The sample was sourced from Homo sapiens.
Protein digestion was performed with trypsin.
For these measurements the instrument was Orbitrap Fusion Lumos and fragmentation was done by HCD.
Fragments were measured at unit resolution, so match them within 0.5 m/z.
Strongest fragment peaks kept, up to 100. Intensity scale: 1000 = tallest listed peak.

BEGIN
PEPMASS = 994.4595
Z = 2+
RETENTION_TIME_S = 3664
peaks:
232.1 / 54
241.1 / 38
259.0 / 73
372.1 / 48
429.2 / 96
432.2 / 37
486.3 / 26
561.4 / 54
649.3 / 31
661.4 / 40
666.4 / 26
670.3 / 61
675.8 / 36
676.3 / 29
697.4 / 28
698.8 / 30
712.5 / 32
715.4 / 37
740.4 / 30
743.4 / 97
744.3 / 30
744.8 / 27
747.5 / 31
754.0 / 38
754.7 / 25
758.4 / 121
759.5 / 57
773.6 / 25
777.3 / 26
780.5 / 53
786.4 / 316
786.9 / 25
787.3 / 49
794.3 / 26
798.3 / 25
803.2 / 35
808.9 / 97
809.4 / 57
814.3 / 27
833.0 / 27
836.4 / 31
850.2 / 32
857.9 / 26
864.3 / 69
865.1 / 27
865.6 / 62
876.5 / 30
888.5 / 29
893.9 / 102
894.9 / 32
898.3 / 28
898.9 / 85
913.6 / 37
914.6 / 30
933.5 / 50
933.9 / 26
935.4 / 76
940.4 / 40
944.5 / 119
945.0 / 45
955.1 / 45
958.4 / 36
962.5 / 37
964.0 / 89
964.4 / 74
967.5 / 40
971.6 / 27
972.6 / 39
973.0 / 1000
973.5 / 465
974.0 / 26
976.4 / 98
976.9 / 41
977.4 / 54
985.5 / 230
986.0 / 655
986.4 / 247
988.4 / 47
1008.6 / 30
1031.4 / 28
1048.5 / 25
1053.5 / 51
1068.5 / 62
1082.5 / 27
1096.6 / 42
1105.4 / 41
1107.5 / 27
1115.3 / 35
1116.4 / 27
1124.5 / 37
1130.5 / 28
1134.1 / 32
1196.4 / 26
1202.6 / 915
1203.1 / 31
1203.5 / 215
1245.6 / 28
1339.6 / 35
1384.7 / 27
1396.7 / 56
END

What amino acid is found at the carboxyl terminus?
Arginine (R)

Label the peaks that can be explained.
1202.6 y12; 786.4 b8; 986.4 prec-NH3^2; 985.5 prec-H2O^2; 758.4 a8; 944.5 y19^2; 893.9 y18^2; 808.9 y16^2; 429.2 b5; 935.4 y9; 259.0 b3; 864.3 y8; 1396.7 y14; 232.1 y2; 561.4 y5; 1053.5 b11; 372.1 b4; 1105.4 y11; 940.4 b10; 241.1 b3-H2O; 1124.5 b12; 432.2 y4; 1339.6 y13; 649.3 b7; 1031.4 y10-NH3; 777.3 y7; 1048.5 y10

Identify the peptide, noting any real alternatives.
1) [+43.0058]-GTGLGYGHPGLASSEEAEGR (90%)

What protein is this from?
RNA-binding protein 6 (RBM6, P78332), residues 1067 to 1086.

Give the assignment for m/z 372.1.
Identity of m/z 372.1: b4 - the first 4 residues (GTGL), charge 1+.

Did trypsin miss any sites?
No.